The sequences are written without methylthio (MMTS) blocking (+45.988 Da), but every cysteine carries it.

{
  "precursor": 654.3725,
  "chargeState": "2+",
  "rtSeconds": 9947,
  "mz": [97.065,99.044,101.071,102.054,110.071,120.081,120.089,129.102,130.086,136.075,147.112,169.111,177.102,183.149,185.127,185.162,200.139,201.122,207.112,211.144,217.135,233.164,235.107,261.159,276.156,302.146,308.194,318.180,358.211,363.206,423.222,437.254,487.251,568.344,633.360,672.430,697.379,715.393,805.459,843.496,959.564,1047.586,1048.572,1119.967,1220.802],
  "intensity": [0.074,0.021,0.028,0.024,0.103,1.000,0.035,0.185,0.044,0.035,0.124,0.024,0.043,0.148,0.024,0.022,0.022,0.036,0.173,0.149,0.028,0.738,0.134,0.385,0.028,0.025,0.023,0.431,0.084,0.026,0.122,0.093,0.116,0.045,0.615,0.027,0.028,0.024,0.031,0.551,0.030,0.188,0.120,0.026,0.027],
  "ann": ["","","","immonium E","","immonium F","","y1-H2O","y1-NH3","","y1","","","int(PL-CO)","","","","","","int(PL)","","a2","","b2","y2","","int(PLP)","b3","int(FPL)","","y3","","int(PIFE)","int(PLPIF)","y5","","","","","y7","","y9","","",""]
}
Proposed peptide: FLGFPLPIFEK
Conf.: 99%
PTMs: none
Chemical formula: C68H98N12O14
Calculated monoisotopic mass: 1306.7325 Da
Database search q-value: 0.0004
Protein's organism: Saccharomyces cerevisiae
Measured neutral mass: 1306.730 Da
Order not shown by the fragments: F1-L2, P5-L6, P7-I8

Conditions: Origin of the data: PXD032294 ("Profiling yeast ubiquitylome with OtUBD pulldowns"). Sample from Saccharomyces cerevisiae. Experimental condition: material: whole cell lysate, affinity pulldown eluate; medium: YPD; time: mid-exponential phase. Proteins were digested with trypsin. The mass spectrometer used for acquisition was Q Exactive.